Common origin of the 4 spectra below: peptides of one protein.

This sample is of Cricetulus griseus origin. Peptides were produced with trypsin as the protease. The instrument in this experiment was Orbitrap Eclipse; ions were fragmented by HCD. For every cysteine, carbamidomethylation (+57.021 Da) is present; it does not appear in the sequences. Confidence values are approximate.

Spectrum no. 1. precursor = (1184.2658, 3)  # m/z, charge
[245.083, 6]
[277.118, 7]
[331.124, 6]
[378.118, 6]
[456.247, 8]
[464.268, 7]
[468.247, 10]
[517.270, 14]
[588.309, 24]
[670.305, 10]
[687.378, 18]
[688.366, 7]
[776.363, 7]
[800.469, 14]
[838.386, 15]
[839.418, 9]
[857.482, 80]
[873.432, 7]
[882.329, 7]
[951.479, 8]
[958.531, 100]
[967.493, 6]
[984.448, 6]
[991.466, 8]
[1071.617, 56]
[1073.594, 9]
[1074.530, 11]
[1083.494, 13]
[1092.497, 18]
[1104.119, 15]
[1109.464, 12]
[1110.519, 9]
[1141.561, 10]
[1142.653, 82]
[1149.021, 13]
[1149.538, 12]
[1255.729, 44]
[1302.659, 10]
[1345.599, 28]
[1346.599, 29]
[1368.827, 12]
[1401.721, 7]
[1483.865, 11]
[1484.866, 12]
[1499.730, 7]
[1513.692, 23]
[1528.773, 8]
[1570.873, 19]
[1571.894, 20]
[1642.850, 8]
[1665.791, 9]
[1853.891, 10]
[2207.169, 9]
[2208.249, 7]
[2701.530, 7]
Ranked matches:
#1 MMDEFEVNIHVPAPELQSDIIAITGLVANLDR | very high, 99%
Explained peaks:
517.270	y4
588.309	y5
687.378	y6
800.469	y7
857.482	y8
958.531	y9
1071.617	y10
1142.653	y11
1255.729	y12
1368.827	y13
1483.865	y14
1570.873	y15
378.118	b3
882.329	b7
1109.464	b9
1345.599	b11
1513.692	b13
1083.494	b19-NH3++
277.118	int EF
331.124	int QSD
456.247	int EVNI
468.247	int PELQ
670.305	int PELQSD
1346.599	b11 isotope
1484.866	y14 isotope

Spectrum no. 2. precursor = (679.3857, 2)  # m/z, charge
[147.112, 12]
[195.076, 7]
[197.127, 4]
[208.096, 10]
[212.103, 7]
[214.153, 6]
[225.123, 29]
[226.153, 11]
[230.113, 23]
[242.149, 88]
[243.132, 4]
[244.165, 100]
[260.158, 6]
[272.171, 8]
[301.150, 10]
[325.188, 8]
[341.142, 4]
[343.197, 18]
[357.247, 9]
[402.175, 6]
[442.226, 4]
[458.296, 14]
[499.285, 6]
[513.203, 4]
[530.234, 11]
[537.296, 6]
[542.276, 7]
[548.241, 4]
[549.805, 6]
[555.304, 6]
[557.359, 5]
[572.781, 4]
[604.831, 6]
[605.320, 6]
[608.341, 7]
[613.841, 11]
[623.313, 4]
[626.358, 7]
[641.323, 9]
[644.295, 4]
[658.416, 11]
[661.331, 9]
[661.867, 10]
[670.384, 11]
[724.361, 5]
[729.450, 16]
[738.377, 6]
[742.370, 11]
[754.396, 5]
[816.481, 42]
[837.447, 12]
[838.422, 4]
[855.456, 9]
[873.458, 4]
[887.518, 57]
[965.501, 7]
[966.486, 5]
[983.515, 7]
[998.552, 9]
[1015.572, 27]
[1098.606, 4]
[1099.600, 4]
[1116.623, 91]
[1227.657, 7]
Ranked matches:
#1 LQTQASATVTIPK | very high, 99%
Explained peaks:
147.112	y1
244.165	y2
357.247	y3
458.296	y4
658.416	y6
729.450	y7
816.481	y8
887.518	y9
1015.572	y10
1116.623	y11
242.149	b2
343.197	b3
226.153	y2-H2O
998.552	y10-NH3
499.285	y10-H2O++
1098.606	y11-H2O
1099.600	y11-NH3
549.805	y11-H2O++
1227.657	y12-NH3
613.841	y12-H2O++
225.123	b2-NH3
325.188	b3-H2O
983.515	b10-H2O
214.153	a2
670.384	precursor-H2O++
212.103	int QT-H2O
230.113	int QT
301.150	int TQA

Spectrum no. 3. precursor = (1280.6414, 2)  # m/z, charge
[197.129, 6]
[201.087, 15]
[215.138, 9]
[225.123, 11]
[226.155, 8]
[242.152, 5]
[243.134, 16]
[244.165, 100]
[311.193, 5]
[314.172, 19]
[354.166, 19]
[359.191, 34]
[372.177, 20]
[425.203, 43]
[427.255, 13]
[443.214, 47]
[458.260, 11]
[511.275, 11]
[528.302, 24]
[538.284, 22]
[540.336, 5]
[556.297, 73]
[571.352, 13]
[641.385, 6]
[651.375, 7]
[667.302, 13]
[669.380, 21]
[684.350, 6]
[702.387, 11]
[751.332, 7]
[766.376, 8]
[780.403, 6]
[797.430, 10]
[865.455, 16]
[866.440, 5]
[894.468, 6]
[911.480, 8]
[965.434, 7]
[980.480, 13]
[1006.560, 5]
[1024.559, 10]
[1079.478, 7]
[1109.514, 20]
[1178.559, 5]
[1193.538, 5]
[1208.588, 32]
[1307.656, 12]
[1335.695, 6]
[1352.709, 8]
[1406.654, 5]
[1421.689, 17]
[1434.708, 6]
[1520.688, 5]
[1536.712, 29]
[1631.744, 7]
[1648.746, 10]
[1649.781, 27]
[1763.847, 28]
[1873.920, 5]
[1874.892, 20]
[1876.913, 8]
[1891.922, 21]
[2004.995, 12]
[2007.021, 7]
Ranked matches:
#1 ELEALIQNLDNVVEDYMLVDPK | very high, 99%
Explained peaks:
244.165	y2
359.191	y3
458.260	y4
571.352	y5
702.387	y6
865.455	y7
980.480	y8
1109.514	y9
1208.588	y10
1307.656	y11
1421.689	y12
1536.712	y13
1649.781	y14
1763.847	y15
1891.922	y16
2004.995	y17
243.134	b2
372.177	b3
443.214	b4
556.297	b5
669.380	b6
797.430	b7
911.480	b8
1024.559	b9
1352.709	b12
226.155	y2-H2O
1873.920	y16-H2O
1874.892	y16-NH3
225.123	b2-H2O
354.166	b3-H2O
425.203	b4-H2O
538.284	b5-H2O
651.375	b6-H2O
780.403	b7-NH3
894.468	b8-NH3
1006.560	b9-H2O
1335.695	b12-NH3
215.138	a2
528.302	a5
641.385	a6
201.087	int EA
314.172	int LEA
427.255	int LEAL

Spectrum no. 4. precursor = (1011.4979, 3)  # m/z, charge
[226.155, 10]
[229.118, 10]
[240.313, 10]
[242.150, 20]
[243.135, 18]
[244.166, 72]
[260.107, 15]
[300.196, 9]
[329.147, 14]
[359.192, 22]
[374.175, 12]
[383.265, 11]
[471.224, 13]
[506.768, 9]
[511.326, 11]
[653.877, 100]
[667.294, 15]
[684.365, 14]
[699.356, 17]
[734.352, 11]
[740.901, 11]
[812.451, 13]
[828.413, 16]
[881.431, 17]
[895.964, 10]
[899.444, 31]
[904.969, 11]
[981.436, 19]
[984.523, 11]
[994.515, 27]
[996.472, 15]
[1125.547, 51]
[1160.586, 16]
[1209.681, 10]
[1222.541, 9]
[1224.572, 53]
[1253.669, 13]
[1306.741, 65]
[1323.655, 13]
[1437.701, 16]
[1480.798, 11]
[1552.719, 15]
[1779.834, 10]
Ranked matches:
#1 EAQKELEALIQNLDNVVEDYM(ox)LVDPK | high, 90%
Explained peaks:
244.166	y2
359.192	y3
881.431	y7
996.472	y8
1224.572	y10
1323.655	y11
1437.701	y12
1552.719	y13
1779.834	y15
329.147	b3
699.356	b6
828.413	b7
899.444	b8
506.768	b9++
1253.669	b11
684.365	b12++
1480.798	b13
740.901	b13++
904.969	b16++
226.155	y2-H2O
1160.586	y10-CH4SO
994.515	b9-H2O
895.964	b16-H2O++
229.118	int LD
242.150	int IQ
243.135	int EL

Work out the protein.
Vigilin (Hdlbp, G3H4V0).

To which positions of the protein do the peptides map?
LQTQASATVTIPK (147-159), EAQKELEALIQNLDNVVEDYMLVDPK (785-810), ELEALIQNLDNVVEDYMLVDPK (789-810), MMDEFEVNIHVPAPELQSDIIAITGLVANLDR (998-1029).

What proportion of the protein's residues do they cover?
Sequence coverage is 6% (71 of 1268 residues).